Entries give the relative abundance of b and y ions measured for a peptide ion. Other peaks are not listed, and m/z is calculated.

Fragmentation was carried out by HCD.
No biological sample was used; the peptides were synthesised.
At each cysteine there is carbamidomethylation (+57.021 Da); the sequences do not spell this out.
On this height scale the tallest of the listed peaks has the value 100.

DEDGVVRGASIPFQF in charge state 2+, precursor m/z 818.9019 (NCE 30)
166.086|10 y1+
245.077|3 b2+
294.145|31 y2+
417.125|2 b4+
441.213|7 y3+
516.194|2 b5+
538.266|54 y4+
598.799|2 b12++
771.363|4 b7+
899.422|5 b9+
986.454|16 b10+
1022.542|4 y9+
1099.538|100 b11+
1121.610|4 y10+
1343.659|15 b13+

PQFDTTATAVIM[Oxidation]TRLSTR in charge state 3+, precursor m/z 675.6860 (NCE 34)
175.119|42 y1+
226.119|100 b2+
373.187|12 b3+
488.214|13 b4+
546.813|7 y9++
582.332|11 y10++
632.856|28 y11++
668.374|16 y12++
718.898|18 y13++
769.422|43 y14++
826.935|44 y15++
900.470|95 y16++
964.499|27 y17++

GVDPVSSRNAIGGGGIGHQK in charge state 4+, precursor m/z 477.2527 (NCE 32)
147.113|22 y1+
157.097|42 b2+
235.130|2 y4++
272.124|16 b3+
275.171|8 y2+
348.693|10 y7++
377.204|4 y8++
405.714|19 y9++
412.230|4 y3+
462.257|3 y10++
468.245|11 b5+
469.252|29 y4+
480.255|8 y15+++
513.278|4 y16+++
545.629|24 y17+++
639.357|4 y6+
676.363|10 y14++
696.379|11 y7+
719.879|100 y15++
753.400|11 y8+
769.413|38 y16++
810.422|71 y9+
923.506|4 y10+